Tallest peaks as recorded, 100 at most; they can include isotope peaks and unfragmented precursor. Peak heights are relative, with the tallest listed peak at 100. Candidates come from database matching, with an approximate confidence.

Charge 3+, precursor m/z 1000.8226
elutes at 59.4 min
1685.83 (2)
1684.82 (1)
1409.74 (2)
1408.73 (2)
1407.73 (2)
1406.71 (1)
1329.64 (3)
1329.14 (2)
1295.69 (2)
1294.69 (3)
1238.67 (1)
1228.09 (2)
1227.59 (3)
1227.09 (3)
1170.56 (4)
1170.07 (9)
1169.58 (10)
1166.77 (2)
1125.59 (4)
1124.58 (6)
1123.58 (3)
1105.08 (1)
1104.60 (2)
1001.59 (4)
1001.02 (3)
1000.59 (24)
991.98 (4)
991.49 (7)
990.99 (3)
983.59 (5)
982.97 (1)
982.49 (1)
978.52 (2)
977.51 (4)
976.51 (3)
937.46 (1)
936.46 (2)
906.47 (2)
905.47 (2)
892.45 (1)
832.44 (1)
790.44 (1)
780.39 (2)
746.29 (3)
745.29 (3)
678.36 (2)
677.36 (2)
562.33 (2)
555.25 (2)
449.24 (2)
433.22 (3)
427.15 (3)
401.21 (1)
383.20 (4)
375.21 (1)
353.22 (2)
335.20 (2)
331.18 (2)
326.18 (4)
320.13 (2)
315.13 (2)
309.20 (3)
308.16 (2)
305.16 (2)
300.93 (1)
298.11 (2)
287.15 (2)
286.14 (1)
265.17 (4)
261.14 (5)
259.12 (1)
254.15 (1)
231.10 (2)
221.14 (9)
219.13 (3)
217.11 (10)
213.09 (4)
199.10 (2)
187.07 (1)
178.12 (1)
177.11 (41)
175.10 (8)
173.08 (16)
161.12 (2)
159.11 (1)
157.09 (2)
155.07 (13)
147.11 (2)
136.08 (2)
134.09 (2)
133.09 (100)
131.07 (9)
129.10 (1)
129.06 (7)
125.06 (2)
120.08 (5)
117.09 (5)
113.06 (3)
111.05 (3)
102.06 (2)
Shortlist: {"ETLGFDPDDNIVMFSSETGLGKDQAWK": "fairly high, 90%"}
Formula: C132H198N32O46S; Monoisotopic mass: 2999.3859 Da; Error: +20.0 ppm; Matched intensity: 14%; Bond coverage: 10 of 26; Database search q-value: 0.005; Measured neutral mass: 2999.446 Da; Residues whose order the peaks leave open: E1-T2, P7-I11, M13-F14, S15-L20, G21-W26
Fragment matches:
* 102.06 = a1+
* 120.08 = Imm-F
* 129.10 = y1-H2O+
* 147.11 = y1+
* 213.09 = b2-H2O+
* 231.10 = b2+
* 326.18 = b3-H2O+
* 383.20 = b4-H2O+
* 401.21 = b4+
* 832.44 = y7+
* 892.45 = y16++
* 1169.58 = y21++
* 1170.07 = y21++ 13C
* 1227.09 = y22++
* 1227.59 = y22++ 13C
* 1228.09 = y22++ 13C2
* 1329.14 = y24++
* 1329.64 = y24++ 13C
* 1406.71 = y13+
* 1684.82 = y15+
* 1685.83 = y15+ 13C

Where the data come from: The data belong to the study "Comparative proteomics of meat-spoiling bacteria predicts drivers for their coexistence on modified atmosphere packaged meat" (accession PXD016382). Protein digestion was performed with trypsin. Instrument used: Q Exactive HF-X. Fragmentation used: HCD.